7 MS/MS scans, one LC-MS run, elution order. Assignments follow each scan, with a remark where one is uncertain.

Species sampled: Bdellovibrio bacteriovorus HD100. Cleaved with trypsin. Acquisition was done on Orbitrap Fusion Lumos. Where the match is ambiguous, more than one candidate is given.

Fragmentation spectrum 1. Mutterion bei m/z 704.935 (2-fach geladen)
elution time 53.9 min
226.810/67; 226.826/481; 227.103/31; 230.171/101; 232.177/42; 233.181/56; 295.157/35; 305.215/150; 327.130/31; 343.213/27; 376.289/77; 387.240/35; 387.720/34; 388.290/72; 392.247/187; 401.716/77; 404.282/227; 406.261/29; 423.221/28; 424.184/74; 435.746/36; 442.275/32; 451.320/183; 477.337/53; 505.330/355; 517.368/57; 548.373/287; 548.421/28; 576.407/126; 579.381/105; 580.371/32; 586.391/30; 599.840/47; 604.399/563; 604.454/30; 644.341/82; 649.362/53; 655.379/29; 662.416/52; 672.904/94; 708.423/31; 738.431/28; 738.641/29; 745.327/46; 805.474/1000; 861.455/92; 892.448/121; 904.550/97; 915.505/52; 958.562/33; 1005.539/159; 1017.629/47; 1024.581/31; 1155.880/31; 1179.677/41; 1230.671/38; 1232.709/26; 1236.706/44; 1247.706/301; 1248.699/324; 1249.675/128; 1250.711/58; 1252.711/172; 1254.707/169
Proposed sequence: (tmtpro)-SINPLEK(tmtpro) [35%]
Labelled peaks:
- b2, 505.33
- b1, 392.25
- y1, 451.32
- intact tag, 305.22
- y5, 904.55
- a2, 477.34
- y6, 1017.63
- y4-17^2, 387.24
- b6, 958.56
- y2, 580.37

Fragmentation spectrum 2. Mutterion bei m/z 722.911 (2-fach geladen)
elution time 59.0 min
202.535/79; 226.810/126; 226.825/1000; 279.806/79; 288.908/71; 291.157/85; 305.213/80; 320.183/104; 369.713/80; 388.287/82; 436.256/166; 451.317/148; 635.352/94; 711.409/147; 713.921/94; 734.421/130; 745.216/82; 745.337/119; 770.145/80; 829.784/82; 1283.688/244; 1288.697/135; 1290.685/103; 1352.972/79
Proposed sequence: (tmtpro)-MQAVMEK(tmtpro) [50%]
Labelled peaks:
- b1, 436.26
- y1, 451.32
- y3, 711.41
- b4, 734.42
- b3, 635.35
- intact tag, 305.21

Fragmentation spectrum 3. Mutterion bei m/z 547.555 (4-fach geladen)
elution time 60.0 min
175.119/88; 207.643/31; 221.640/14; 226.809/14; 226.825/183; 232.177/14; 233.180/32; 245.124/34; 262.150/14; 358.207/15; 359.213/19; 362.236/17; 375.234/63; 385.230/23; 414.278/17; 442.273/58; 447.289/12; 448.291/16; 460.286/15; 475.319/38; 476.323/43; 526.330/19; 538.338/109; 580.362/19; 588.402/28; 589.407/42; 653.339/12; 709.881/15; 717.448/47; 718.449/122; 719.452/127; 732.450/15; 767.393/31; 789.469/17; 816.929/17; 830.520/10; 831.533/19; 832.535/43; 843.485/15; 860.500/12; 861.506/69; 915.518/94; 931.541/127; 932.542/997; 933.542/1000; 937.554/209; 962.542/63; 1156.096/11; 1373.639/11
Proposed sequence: unassigned

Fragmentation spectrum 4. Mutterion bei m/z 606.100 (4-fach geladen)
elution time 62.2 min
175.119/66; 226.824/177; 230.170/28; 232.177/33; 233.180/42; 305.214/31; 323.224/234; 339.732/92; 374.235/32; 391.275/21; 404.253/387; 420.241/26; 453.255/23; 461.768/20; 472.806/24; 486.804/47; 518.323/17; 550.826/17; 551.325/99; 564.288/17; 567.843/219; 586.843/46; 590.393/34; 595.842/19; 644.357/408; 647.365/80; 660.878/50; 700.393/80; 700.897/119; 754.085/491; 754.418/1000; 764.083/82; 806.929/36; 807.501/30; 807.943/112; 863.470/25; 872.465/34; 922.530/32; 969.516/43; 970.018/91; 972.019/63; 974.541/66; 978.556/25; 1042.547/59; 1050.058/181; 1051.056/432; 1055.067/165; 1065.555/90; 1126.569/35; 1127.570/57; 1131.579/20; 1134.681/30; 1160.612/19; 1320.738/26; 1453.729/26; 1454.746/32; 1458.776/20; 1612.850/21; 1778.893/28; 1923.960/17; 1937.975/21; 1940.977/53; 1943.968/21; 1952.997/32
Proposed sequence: unknown

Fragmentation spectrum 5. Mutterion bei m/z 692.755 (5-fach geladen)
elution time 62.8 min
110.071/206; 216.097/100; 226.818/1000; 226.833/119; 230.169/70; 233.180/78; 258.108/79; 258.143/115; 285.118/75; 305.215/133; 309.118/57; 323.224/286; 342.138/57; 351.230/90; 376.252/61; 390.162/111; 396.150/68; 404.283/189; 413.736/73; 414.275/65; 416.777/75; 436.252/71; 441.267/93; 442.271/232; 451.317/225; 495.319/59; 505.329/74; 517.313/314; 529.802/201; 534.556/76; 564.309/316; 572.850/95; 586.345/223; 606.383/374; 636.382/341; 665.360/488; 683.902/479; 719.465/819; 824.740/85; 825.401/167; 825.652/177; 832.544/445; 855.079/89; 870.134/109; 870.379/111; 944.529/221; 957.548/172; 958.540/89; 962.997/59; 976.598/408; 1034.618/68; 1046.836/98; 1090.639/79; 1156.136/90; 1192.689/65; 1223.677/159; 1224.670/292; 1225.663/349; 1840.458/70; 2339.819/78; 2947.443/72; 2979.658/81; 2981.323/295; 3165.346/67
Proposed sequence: no peptide assigned

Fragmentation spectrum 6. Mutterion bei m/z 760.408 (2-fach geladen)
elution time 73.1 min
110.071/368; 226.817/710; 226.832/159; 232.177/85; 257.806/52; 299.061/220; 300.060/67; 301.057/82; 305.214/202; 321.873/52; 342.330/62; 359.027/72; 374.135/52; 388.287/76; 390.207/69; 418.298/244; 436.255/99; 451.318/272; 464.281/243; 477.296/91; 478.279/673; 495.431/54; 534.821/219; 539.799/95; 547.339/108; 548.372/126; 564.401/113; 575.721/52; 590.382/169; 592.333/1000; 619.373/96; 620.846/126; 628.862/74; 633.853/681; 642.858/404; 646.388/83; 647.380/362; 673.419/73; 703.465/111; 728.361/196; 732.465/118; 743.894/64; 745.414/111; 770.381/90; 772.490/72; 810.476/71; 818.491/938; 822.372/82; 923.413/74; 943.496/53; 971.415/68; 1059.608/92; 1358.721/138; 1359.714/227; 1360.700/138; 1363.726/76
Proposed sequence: no reliable match

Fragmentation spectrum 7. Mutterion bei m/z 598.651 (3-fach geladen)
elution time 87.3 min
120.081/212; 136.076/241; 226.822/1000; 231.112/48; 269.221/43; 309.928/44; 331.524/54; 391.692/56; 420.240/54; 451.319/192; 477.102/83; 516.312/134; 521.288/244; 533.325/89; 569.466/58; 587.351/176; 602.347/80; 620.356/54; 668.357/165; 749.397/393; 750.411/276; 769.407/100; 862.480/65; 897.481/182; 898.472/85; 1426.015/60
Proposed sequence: (tmtpro)-SEFTQFYAILDR [99%]
Labelled peaks:
- y6, 750.41
- b2, 521.29
- Y immonium, 136.08
- F immonium, 120.08
- y5, 587.35
- b3, 668.36
- y4, 516.31
- b4, 769.41